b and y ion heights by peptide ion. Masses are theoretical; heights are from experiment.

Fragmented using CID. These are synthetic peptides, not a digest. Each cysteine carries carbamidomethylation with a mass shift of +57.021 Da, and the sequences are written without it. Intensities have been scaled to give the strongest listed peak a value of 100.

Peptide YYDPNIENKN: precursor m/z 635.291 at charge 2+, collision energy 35
261.156	4	y2
327.134	34	b2
375.199	13	y3
414.714	6	y7(2+)
442.161	60	b3
472.228	14	y8(2+)
504.241	28	y4
539.214	6	b4
553.759	9	y9(2+)
569.264	8	b9(2+)
617.325	43	y5
731.368	3	y6
766.341	38	b6
828.421	100	y7
895.383	14	b7
943.448	71	y8
1009.426	7	b8
1106.511	2	y9
1137.521	6	b9

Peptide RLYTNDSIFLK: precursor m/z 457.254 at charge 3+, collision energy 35
147.113	21	y1
217.132	7	b3(2+)
260.197	21	y2
260.678	14	y4(2+)
267.655	17	b4(2+)
270.192	83	b2
304.194	7	y5(2+)
324.677	28	b5(2+)
361.708	24	y6(2+)
382.190	38	b6(2+)
407.265	100	y3
418.729	17	y7(2+)
425.706	41	b7(2+)
433.256	59	b3
469.253	7	y8(2+)
482.248	10	b8(2+)
520.349	69	y4
534.303	31	b4
550.785	10	y9(2+)
555.783	17	b9(2+)
607.381	76	y5
612.325	38	b10(2+)
648.346	17	b5
722.408	38	y6
763.373	10	b6
850.405	3	b7

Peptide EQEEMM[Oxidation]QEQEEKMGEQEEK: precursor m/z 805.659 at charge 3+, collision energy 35
258.108	2	b2
276.155	2	y2
387.151	3	b3
405.198	2	y3
425.684	1	y7(2+)
489.732	10	y8(2+)
516.194	2	b4
533.257	7	y4
554.253	9	y9(2+)
618.774	21	y10(2+)
647.234	3	b5
662.299	4	y5
682.804	15	y11(2+)
719.321	26	y6
747.325	57	y12(2+)
783.308	2	b12(2+)
794.270	55	b6
811.354	10	y13(2+)
850.361	14	y7
877.339	95	b14(2+)
884.872	10	y14(2+)
941.861	5	b15(2+)
950.392	100	y15(2+)
978.456	3	y8
1005.890	10	b16(2+)
1014.913	68	y16(2+)
1070.411	11	b17(2+)
1079.435	65	y17(2+)
1107.499	2	y9
1134.932	1	b18(2+)
1143.464	1	y18(2+)
1236.541	3	y10

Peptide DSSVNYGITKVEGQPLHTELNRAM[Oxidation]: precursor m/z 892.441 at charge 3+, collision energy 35
254.121	3	y4(2+)
290.098	2	b3
389.167	3	b4
393.191	4	y3
494.237	15	y8(2+)
503.210	5	b5
507.234	6	y4
533.264	4	b10(2+)
550.779	4	y9(2+)
582.798	3	b11(2+)
599.306	40	y10(2+)
620.318	16	y5
647.320	4	b12(2+)
663.335	2	y11(2+)
666.273	16	b6
691.846	32	y12(2+)
723.294	5	b7
739.860	5	b14(2+)
749.361	18	y6
756.367	14	y13(2+)
788.386	5	b15(2+)
805.901	28	y14(2+)
836.378	17	b8
844.928	5	b16(2+)
850.409	41	y7
869.949	27	y15(2+)
913.458	20	b17(2+)
920.473	53	y16(2+)
937.426	3	b9
963.981	5	b18(2+)
977.015	12	y17(2+)
987.468	31	y8
1005.525	100	y18(2+)
1028.503	11	b19(2+)
1065.521	2	b10
1085.045	4	b20(2+)
1087.057	46	y19(2+)
1100.552	6	y9
1142.066	5	b21(2+)
1144.079	84	y20(2+)
1164.589	8	b11
1193.613	9	y21(2+)
1197.604	28	y10
1220.117	1	b22(2+)
1237.129	4	y22(2+)
1255.635	3	b23(2+)
1293.632	14	b12
1325.663	2	y11
1350.654	2	b13
1382.685	5	y12
1478.712	11	b14
1511.727	2	y13
1688.849	5	b16

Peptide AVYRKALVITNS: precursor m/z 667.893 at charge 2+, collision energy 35
220.093	7	y2
321.140	17	y3
401.750	2	b7(2+)
423.258	4	y8(2+)
434.225	18	y4
451.285	8	b8(2+)
490.277	10	b4
501.309	19	y9(2+)
507.827	23	b9(2+)
533.293	7	y5
558.350	30	b10(2+)
582.840	18	y10(2+)
615.372	44	b11(2+)
618.372	15	b5
632.375	10	y11(2+)
646.377	26	y6
689.409	16	b6
717.414	3	y7
802.493	32	b7
845.509	8	y8
901.562	100	b8
1001.610	3	y9
1014.646	92	b9
1115.693	8	b10
1164.674	2	y10

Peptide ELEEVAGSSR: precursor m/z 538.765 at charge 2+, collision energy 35
243.134	4	b2
262.151	11	y2
349.183	13	y3
372.177	3	b3
406.204	82	y4
417.701	5	y8(2+)
477.242	100	y5
501.219	5	b4
576.310	27	y6
600.288	16	b5
671.325	20	b6
705.353	16	y7
728.346	3	b7
815.378	3	b8
834.395	17	y8

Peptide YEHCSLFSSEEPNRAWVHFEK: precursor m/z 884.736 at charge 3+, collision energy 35
423.224	8	y3
430.172	15	b3
536.788	5	y8(2+)
560.283	13	y4
590.203	10	b4
642.336	18	y10(2+)
659.351	8	y5
677.235	5	b5
706.857	26	y11(2+)
771.378	8	y12(2+)
790.319	10	b6
814.894	5	y13(2+)
845.430	5	y6
858.410	38	y14(2+)
868.870	8	b14(2+)
916.468	5	y7
931.945	44	y15(2+)
937.387	8	b7
988.487	31	y16(2+)
997.429	8	b16(2+)
1024.419	8	b8
1032.003	74	y17(2+)
1046.963	31	b17(2+)
1112.018	100	y18(2+)
1115.492	23	b18(2+)
1180.547	21	y19(2+)
1189.026	10	b19(2+)
1240.494	10	b10
1253.548	15	b20(2+)
1283.664	3	y10
1369.536	8	b11

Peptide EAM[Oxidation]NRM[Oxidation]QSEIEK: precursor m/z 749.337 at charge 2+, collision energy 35
276.155	50	y2
389.239	50	y3
676.284	100	b11(2+)
1109.435	100	b9
1222.519	100	b10
1351.562	100	b11